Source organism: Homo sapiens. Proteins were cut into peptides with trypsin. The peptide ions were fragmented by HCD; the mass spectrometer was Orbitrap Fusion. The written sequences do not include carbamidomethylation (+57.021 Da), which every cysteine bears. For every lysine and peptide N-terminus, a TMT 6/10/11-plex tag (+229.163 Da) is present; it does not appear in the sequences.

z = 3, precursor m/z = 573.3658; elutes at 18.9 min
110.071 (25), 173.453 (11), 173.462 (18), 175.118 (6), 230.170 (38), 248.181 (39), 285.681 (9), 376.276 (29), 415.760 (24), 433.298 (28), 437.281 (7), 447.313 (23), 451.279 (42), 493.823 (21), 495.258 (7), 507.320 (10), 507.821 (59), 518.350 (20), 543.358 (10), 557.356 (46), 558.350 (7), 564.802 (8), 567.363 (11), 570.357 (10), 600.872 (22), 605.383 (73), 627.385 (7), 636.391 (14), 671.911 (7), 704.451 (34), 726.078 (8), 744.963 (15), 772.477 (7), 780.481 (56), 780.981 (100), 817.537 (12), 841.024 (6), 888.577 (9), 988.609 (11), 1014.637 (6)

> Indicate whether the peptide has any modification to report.
No, none to report.

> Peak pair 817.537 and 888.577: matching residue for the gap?
The gap amounts to 71.040; the matching residue is alanine (A) at residue mass 71.037.

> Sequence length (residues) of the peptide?
Residues: 10.

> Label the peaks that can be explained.
376.276 -> y1 +K, 447.313 -> y2 +A, 518.350 -> y3 +A, 605.383 -> y4 +S, 704.451 -> y5 +V, 817.537 -> y6 +L, 888.577 -> y7 +A, 415.760 -> b3++ +NKE, 451.279 -> b4++ +A, 1014.637 -> b5 +L, 507.821 -> b5++, 557.356 -> b6++ +V, 600.872 -> b7++ +S, 636.391 -> b8++ +A, 671.911 -> b9++ +A, 627.385 -> b8-H2O++, 567.363 -> parent-H2O+++, 230.170 -> intact tag

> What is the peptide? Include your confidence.
1) NKEALVSAAK	near certain, 99%

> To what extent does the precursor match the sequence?
m/z (calc) = 573.3642; error = +2.9 ppm.

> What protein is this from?
Coiled-coil domain-containing protein 91 (CCDC91, Q7Z6B0), residues 299 to 308.

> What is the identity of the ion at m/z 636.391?
Ion: b8++. m/z: 636.391. Corresponds to the first 8 residues (NKEALVSA), charge 2+.

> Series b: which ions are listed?
b3, b4, b5, b6, b7, b8 and b9.